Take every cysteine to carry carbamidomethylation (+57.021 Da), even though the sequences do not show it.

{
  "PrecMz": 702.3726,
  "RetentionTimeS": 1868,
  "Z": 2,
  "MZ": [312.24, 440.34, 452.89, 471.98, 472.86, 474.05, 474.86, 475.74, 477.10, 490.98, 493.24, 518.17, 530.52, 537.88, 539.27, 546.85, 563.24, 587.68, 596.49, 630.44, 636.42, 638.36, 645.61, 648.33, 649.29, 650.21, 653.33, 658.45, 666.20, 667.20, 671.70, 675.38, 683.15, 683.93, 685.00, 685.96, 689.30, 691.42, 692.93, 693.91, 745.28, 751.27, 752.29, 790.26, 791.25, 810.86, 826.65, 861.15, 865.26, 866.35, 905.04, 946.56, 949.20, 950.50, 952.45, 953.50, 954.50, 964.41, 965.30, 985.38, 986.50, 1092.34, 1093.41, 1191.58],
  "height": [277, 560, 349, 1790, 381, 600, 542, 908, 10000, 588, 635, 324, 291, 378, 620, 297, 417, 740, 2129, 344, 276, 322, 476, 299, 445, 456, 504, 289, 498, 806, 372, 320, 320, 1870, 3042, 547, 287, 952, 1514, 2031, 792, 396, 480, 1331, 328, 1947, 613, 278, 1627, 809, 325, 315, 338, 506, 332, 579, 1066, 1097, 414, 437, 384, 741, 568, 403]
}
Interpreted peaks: b3 (312.24); b4 (440.34); b5 (539.27); y5 (563.24); y11 2+ (596.49); b6-NH3 (636.42); y6 (650.21); b6 (653.33); y7 (751.27); y8 (865.26); y8 M+1 (866.35); y9 (964.41); y9 M+1 (965.30); y10 (1092.34); y10 M+1 (1093.41); y11 (1191.58)
Proposed peptide: VLVQVNTSGEETK
Assignment confidence: 99%
Also possible: none
PTMs: none
Error: +0.2 ppm
Matched intensity: 21%
Bonds covered: 7 of 12
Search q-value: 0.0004
Measured neutral mass: 1402.731 Da

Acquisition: Cleavage enzyme: trypsin. The peptide ions were fragmented by CID. Fragment m/z values are accurate only to about 0.5.